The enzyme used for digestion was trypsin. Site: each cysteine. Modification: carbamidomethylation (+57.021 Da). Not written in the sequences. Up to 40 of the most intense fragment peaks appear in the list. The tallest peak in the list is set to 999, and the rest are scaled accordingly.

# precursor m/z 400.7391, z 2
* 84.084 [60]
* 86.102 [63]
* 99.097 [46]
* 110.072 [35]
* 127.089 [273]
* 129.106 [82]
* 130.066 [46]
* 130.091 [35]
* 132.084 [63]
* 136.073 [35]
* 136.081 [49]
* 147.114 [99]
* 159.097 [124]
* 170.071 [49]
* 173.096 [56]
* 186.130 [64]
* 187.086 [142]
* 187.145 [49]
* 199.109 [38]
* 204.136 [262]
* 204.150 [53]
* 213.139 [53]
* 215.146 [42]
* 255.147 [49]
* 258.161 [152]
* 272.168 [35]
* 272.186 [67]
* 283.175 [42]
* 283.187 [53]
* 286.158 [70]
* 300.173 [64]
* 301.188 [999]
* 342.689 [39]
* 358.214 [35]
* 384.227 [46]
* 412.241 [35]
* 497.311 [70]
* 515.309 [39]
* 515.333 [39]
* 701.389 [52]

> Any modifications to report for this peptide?
No, none.

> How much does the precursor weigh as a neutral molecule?
Computed: 799.464 Da. Method: (m/z − 1.00728) × 2.

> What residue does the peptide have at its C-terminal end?
Residue: lysine (K).

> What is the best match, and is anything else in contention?
VWLTPGK (prob. 0.95)

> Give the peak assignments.
147.114 is y1 | 199.109 is int. TP | 204.136 is y2 | 258.161 is y5 2+ | 283.175 is y3-H2O | 286.158 is b2 | 300.173 is int. WL | 301.188 is y3 | 342.689 is y6-NH3 2+ | 384.227 is y4-H2O | 497.311 is y5-H2O | 515.309 is y5 | 701.389 is y6

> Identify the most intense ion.
Assignment for m/z 301.188: y3, i.e. the last 3 residues (PGK), charge 1+.

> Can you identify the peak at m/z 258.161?
For m/z 258.161, the assignment is y5 2+: the last 5 residues (LTPGK), charge 2+.